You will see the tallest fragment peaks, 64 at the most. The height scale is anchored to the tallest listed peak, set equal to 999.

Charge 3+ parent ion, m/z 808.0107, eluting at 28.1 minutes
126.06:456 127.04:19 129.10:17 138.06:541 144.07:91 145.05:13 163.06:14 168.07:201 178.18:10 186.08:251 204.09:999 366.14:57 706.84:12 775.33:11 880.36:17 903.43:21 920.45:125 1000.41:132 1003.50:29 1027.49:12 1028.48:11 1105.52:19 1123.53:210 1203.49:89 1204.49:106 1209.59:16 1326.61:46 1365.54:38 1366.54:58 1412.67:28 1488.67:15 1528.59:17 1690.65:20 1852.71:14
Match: unassigned

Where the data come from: Sample details: organism: Mus musculus; material: brain; treatment: sialidase. The protein sample was treated with trypsin for digestion. Spectra were acquired by HCD fragmentation; the instrument was Orbitrap Fusion Lumos.